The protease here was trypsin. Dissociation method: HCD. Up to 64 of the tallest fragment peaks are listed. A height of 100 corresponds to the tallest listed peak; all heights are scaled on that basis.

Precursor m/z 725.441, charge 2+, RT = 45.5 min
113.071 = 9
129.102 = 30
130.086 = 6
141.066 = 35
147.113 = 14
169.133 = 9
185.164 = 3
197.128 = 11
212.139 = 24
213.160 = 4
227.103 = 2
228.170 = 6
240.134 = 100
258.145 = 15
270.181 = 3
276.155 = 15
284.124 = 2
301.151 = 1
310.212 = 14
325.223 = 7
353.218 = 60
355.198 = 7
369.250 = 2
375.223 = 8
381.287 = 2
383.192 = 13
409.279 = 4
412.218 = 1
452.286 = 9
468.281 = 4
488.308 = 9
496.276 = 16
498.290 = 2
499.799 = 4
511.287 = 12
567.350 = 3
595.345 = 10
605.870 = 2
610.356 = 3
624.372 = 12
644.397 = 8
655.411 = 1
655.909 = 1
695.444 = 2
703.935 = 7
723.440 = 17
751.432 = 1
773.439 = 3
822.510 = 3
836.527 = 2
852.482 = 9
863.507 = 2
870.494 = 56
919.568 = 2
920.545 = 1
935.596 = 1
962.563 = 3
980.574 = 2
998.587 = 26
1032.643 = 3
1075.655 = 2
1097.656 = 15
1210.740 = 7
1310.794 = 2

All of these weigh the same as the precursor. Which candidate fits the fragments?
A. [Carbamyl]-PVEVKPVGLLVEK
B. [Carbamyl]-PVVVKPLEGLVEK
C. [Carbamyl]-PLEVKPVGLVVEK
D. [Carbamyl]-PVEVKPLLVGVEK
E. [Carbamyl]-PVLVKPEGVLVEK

Answer: E
Matched b and y ions by option: 11 for A, 11 for B, 10 for C, 11 for D and 19 for E.

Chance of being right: 0.99
Matched peaks:
b2: 240.134
b3: 353.218
y8: 870.494
b1: 141.066
y1-H2O: 129.102
y9: 998.587
a2: 212.139
int PEGVL: 496.276
y2: 276.155
y2-H2O: 258.145
y10: 1097.656
y1: 147.113
int PEGV: 383.192
int PEGVLV: 595.345
y8-H2O: 852.482
b4: 452.286
a1: 113.071
y4: 488.308
y6: 644.397
y3: 375.223
int KPE: 355.198
y11: 1210.740
a3: 325.223
y1-NH3: 130.086
int VK: 228.170
int VL: 213.160
y9²⁺: 499.799
b9: 962.563
int VL-CO: 185.164
int GVL: 270.181
y7: 773.439
y9-H2O: 980.574
int GVLV: 369.250
int PEG: 284.124
b10: 1075.655
y11²⁺: 605.870
int PE: 227.103
y12²⁺+i: 655.909
int KPEG: 412.218
y12²⁺: 655.411